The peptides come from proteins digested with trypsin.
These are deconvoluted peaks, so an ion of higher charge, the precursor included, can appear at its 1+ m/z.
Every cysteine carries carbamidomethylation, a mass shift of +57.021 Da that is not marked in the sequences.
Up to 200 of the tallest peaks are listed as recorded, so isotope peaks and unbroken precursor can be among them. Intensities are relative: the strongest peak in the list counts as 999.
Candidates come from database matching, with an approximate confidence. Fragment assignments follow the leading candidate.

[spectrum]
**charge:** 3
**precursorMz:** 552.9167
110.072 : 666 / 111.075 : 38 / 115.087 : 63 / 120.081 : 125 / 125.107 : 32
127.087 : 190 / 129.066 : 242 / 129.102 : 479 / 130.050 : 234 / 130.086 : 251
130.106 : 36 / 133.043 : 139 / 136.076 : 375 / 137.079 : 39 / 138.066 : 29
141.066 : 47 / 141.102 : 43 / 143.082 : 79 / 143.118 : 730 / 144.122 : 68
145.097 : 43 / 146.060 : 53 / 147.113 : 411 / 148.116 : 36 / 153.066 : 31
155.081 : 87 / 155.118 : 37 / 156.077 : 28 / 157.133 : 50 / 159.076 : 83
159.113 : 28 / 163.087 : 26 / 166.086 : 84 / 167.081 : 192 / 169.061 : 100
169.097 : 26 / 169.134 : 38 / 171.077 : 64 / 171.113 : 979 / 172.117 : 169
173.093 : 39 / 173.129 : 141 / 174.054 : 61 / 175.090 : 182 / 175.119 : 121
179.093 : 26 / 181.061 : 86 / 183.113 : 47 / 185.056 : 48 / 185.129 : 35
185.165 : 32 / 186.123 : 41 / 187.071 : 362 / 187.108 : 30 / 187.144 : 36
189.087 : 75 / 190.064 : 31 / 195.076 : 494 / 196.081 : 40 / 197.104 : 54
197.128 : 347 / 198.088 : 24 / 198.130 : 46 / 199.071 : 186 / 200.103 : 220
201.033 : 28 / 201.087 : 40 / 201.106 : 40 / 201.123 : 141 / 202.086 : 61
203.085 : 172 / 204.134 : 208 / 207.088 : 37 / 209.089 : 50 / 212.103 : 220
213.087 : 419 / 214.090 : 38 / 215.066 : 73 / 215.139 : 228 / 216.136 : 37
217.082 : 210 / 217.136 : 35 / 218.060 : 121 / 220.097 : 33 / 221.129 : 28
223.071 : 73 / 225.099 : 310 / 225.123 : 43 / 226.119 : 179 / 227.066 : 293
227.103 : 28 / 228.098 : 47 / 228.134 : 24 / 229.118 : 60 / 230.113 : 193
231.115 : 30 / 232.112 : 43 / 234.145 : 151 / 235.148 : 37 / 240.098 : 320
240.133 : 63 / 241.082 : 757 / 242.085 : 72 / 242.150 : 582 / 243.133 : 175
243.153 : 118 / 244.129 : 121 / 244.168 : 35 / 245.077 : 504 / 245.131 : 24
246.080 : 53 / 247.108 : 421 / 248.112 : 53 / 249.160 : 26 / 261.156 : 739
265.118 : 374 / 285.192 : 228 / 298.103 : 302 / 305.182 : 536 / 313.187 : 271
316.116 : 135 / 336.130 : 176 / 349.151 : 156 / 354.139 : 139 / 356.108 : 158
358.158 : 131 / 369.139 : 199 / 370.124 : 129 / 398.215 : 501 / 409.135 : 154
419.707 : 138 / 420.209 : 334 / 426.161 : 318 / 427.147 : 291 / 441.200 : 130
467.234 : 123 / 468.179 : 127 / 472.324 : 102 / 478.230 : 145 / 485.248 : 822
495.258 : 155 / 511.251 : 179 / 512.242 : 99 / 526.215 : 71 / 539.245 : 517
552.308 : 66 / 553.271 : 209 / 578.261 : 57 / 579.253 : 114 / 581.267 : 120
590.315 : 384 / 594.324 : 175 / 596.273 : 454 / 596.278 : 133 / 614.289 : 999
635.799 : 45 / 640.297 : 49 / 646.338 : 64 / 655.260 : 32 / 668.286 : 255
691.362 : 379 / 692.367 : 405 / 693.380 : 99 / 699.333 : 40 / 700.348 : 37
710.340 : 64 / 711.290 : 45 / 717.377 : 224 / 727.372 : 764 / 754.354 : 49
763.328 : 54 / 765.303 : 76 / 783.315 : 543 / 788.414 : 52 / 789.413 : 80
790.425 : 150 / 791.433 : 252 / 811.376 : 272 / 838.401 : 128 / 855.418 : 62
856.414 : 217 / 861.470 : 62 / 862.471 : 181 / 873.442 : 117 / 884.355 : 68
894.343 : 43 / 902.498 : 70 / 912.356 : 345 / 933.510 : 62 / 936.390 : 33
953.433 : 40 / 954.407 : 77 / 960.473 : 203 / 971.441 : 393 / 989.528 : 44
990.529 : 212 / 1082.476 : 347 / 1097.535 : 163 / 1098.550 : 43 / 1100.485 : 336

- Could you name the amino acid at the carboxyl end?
  Lysine, i.e. K.

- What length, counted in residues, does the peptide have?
  The peptide is 14 residues long.

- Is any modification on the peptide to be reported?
  No, none to report.

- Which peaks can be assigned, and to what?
  y(1) +K at 147.113 | y(2) +N at 261.156 | y(3) +H at 398.215 | y(4) +S at 485.248 | y(5) +E at 614.289 | y(6) +I at 727.372 | y(7) +E at 856.414 | y(8) +D at 971.441 | y(9) +E at 1100.485 | y(11)++ +GL at 635.799 | y(1)-H2O at 129.102 | y(1)-NH3 at 130.086 | y(2)-NH3 at 244.129 | y(4)-H2O at 467.234 | y(5)-H2O at 596.278 | y(6)-NH3 at 710.340 | y(7)-H2O at 838.401 | y(7)-H2O++ at 419.707 | y(8)-H2O at 953.433 | y(8)-NH3 at 954.407 | y(9)-H2O at 1082.476 | b(2)-H2O at 240.098 | b(2)-NH3 at 241.082 | b(3)-H2O at 369.139 | b(3)-NH3 at 370.124 | b(4)-H2O at 426.161 | b(4)-NH3 at 427.147 | b(5)-H2O at 539.245 | b(6)-H2O at 668.286 | b(7)-H2O at 783.315 | b(8)-H2O at 912.356 | a(2) at 230.113 | internal EEG-H2O at 298.103 | internal EEG at 316.116 | internal ESH-H2O at 336.130 | internal ESH at 354.139 | internal LED at 358.158 | imm H at 110.072 | imm H iso1 at 111.075 | y(1)-H2O iso1 at 130.106 | y(1) iso1 at 148.116 | a(2) iso1 at 231.115 | b(2)-NH3 iso1 at 242.085 | y(2)-NH3 iso1 at 245.131

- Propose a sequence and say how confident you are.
  QEEGLEDEIESHNK
Confidence: 0.99

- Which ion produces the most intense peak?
  m/z 614.289 is due to y(5), that is, the last 5 residues (ESHNK), charge 1+.

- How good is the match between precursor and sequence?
  With a calculated m/z of 552.9164, the error comes to +0.5 ppm.

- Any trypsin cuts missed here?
  No missed cleavages.

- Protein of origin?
  Nucleolar GTP-binding protein 2 (SFRICE_030106, A0A2H1WTS7, Spodoptera frugiperda), residues 904 to 917 (not unique: other genes encoding it, 1).